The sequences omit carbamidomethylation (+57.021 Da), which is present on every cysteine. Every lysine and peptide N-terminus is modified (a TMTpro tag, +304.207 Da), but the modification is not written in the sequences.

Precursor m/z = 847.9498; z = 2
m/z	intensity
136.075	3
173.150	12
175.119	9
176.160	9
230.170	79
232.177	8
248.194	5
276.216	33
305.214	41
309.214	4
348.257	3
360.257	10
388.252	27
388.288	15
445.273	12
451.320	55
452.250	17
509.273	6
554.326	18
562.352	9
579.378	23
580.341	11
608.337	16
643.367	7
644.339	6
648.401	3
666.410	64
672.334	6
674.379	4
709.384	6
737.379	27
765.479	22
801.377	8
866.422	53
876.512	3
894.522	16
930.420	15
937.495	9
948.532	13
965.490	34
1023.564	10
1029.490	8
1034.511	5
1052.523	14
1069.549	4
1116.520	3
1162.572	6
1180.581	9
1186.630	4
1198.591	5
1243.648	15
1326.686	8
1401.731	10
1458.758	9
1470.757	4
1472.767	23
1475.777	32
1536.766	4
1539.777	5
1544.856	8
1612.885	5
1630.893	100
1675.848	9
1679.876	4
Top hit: M[Oxidation]GYEEVSQK
P(correct): 0.99
Close rivals: -
Modified residues: oxidation on M1
Calculated mass: 1693.8842 Da
From protein: Ubiquitin thioesterase otulin (OTULIN, Q96BN8)
Protein positions: 108-116
Protein's organism: Homo sapiens
Order not shown by the fragments: none
Interpreted peaks: 666.410 [y3] | 451.320 [y1] | 866.422 [b5-CH4SO] | 305.214 [tag ion] | 965.490 [b6-CH4SO] | 737.379 [b4-CH4SO] | 579.378 [y2] | 765.479 [y4] | 452.250 [b1] | 608.337 [b3-CH4SO] | 894.522 [y5] | 930.420 [b5] | 1243.648 [y8] | 1052.523 [b7-CH4SO] | 445.273 [b2-CH4SO] | 1023.564 [y6] | 1180.581 [b8-CH4SO] | 562.352 [y2-NH3] | 1029.490 [b6] | 801.377 [b4] | 672.334 [b3] | 509.273 [b2] | 644.339 [a3] | 1186.630 [y7] | 648.401 [y3-H2O] | 136.075 [imm(Y)] | 1116.520 [b7] | 876.512 [y5-H2O]

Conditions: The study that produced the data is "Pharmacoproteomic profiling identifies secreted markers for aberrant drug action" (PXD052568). The sample comes from Homo sapiens. The sample: strain: HepaRG. Digestion was done with trypsin.